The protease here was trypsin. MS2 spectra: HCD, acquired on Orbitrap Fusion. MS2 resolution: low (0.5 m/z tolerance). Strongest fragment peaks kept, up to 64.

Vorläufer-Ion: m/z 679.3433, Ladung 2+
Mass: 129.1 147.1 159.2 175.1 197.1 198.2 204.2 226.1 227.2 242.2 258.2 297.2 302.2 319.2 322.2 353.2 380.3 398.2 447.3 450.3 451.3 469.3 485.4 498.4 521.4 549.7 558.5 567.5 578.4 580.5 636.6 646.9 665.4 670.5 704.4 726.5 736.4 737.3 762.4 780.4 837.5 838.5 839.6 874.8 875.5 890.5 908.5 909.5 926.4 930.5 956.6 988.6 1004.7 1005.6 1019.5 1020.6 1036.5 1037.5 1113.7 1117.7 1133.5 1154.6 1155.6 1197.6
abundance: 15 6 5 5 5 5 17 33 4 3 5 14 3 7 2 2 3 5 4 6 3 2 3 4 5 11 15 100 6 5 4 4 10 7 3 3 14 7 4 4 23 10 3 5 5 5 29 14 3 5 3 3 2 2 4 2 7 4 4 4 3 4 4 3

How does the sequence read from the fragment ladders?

The neutral mass is 1356.672 Da for the 2+ precursor at m/z 679.3433.

y ions in order from the C-terminus, measured from water plus a proton (19.018):
y1 147.1: +128.1 = K/Q
y2 204.2: +57.1 = G
y3 319.2: +115.0 = D
y4 447.3: +128.1 = K/Q
y5 578.4: +131.1 = M
y6 665.4: +87.0 = S
y7 736.4: +71.0 = A
y8 837.5: +101.1 = T
y9 908.5: +71.0 = A
y10 1036.5: +128.0 = K/Q
How far from the last y ion to MH+? 321.2 = a gap, not read here

For the b series, read from the N-terminus and start from a proton (1.007):
b ion 322.2: +321.2 = a gap, not read here
b ion 450.3: +128.1 = K/Q
b ion 521.4: +71.1 = A
b ion 780.4: +259.0 = a mass that would fit C + R, or K/Q + M
b ion 1154.6: +374.2 = a gap, not read here
Remainder from the last b ion to MH+ minus water: 185.1 = a mass that would fit A + N, or G + K/Q

Putting the steps together: <321.2>(K/Q)ATASM(K/Q)DG(K/Q). This is not a full sequence.

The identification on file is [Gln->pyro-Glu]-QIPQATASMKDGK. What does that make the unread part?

[Gln->pyro-Glu]-QIP accounts for the 321.2 gap (calc. 321.169).
The whole peptide comes to 1356.671 Da, against 1356.672 measured.

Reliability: confident
Matched peaks: y1-H2O+ at 129.1; y1+ at 147.1; a2+ at 197.1; y2+ at 204.2; y3-NH3+ at 302.2; y3+ at 319.2; b3+ at 322.2; y4+ at 447.3; b4+ at 450.3; b5+ at 521.4; y11-H2O++ at 558.5; y11++ at 567.5; y5+ at 578.4; y6+ at 665.4; prec-H2O++ at 670.5; y7+ at 736.4; y7+ M+1 at 737.3; b8-H2O+ at 762.4; b8+ at 780.4; y8+ at 837.5; y8+ M+1 at 838.5; y9-H2O+ at 890.5; y9+ at 908.5; y9+ M+1 at 909.5; y10-NH3+ at 1019.5; y10-NH3+ M+1 at 1020.6; y10+ at 1036.5; y10+ M+1 at 1037.5; b11+ at 1154.6